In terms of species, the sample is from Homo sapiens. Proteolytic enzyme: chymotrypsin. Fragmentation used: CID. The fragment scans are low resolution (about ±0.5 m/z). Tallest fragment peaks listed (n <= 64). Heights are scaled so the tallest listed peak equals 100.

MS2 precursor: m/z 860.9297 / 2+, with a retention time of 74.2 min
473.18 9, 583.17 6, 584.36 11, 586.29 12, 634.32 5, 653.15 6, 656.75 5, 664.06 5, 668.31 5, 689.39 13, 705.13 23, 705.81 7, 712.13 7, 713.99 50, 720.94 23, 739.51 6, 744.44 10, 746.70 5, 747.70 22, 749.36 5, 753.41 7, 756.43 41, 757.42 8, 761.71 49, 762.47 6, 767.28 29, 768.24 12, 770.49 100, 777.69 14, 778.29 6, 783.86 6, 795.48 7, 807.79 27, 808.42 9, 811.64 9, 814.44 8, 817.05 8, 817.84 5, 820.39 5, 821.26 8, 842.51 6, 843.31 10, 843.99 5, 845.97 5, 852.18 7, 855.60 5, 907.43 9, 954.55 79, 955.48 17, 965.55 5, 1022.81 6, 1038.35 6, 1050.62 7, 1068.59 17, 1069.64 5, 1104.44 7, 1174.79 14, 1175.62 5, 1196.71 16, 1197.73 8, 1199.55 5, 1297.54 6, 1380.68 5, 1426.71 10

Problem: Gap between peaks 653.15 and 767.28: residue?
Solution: Gap 114.13: asparagine (N), residue mass 114.04.

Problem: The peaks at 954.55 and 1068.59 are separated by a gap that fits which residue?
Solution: Difference 114.04, in line with asparagine (N) (residue mass 114.04).

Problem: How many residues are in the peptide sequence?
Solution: 15 amino acid residues.

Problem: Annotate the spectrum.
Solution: b5 (584.36); y5 (653.15); b13^2+ (713.99); y13^2+ (747.70); y6-H2O (749.36); b7 (756.43); b7 isotope (757.42); y6 (767.28); y6 isotope (768.24); b14^2+ (770.49); b8 (855.60); b9 (954.55); b9 isotope (955.48); y8 (965.55); b10-H2O (1050.62); b10 (1068.59); b10 isotope (1069.64); b11 (1196.71); b11 isotope (1197.73); y12 (1380.68); b13 (1426.71)

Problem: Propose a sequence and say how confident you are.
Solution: INISRGDVVNQDDLY
Match confidence: secure, 99%
Alternative assignments: -